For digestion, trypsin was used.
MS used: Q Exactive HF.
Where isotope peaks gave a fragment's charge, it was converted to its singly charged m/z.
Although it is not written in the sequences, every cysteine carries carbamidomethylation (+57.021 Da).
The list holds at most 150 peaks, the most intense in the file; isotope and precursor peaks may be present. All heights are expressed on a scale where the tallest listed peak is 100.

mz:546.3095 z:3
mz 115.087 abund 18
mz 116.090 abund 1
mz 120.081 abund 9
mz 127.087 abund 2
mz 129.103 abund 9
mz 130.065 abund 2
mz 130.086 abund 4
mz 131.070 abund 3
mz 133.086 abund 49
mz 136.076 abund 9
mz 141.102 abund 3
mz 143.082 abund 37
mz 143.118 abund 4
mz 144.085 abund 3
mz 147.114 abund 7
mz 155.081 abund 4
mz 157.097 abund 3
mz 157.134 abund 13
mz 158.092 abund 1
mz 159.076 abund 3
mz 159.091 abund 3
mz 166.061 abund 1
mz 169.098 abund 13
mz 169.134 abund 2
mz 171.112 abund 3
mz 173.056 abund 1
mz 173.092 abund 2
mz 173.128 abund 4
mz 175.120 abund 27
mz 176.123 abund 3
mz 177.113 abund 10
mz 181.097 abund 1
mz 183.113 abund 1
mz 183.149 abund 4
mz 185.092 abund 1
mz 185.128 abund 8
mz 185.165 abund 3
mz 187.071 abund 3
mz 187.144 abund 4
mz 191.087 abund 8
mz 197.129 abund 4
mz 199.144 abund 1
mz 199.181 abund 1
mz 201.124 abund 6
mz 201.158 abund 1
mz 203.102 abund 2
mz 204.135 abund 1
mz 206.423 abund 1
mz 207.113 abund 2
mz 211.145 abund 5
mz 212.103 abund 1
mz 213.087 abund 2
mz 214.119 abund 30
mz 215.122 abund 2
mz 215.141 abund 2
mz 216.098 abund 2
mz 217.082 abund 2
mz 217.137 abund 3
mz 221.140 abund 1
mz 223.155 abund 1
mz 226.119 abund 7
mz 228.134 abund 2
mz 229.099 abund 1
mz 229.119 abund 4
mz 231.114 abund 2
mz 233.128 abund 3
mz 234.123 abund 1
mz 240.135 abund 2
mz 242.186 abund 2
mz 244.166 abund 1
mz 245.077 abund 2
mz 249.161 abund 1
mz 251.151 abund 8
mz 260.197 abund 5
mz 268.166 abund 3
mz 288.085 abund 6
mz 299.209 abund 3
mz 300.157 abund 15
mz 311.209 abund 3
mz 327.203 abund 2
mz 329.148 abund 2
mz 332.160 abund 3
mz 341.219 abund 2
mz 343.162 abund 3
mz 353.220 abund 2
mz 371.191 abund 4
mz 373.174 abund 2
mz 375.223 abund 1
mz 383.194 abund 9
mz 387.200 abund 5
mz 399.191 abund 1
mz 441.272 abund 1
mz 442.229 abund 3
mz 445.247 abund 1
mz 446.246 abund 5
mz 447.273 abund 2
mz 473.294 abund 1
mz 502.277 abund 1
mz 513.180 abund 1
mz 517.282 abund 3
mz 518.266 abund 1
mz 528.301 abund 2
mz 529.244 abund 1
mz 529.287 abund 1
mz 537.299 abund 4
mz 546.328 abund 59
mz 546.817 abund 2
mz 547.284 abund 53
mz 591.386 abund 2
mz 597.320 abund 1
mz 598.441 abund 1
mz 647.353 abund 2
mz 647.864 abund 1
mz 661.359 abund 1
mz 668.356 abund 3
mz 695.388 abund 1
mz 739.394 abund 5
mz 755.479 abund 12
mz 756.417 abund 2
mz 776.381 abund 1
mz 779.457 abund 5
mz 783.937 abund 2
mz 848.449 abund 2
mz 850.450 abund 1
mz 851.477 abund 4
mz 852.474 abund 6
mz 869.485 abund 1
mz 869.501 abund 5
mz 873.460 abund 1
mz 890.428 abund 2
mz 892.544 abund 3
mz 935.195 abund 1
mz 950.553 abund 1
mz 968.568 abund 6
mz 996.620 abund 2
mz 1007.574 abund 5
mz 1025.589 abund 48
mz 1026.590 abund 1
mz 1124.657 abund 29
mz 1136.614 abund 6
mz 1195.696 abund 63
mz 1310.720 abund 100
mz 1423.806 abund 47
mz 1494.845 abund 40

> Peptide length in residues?
It contains 17 residues.

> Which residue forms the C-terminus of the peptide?
R (arginine).

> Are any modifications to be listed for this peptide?
The answer is no.

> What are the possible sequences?
1) AAALDAVGVLAAARPDR, 99%

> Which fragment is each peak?
y13 (1310.720) | y12 (1195.696) | y10 (1025.589) | y14 (1423.806) | y15 (1494.845) | b2 (143.082) | b3 (214.119) | y11 (1124.657) | y1 (175.120) | a2 (115.087) | int(ALD) (300.157) | int(AL-CO) (157.134) | int(VG-CO) (129.103) | int(AL) (185.128) | int(LD-CO) (201.124) | y9 (968.568) | y8-NH3 (852.474) | y3 (387.200) | y8 (869.501) | y10-H2O (1007.574) | y7-NH3 (739.394) | int(LD) (229.119) | int(AV-CO) (143.118) | int(AALD) (371.191) | int(DAVG) (343.162) | int(DA-CO) (159.076) | a4 (299.209) | int(VG) (157.097) | int(AV) (171.112) | b5 (442.229) | y1 13C (176.123) | b2 13C (144.085) | y6-NH3 (668.356) | int(DA) (187.071) | b4 (327.203) | int(GVLA) (341.219) | b3 13C (215.122) | y13-NH3++ (647.353) | y7 (756.417) | int(PD) (213.087) | int(AVG) (228.134) | y9-H2O (950.553) | y1-NH3 (158.092) | int(PD-CO) (185.092) | y10 13C (1026.590) | a2 13C (116.090)

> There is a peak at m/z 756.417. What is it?
That's y7 at m/z 756.417, in other words the last 7 residues (AAARPDR), charge 1+.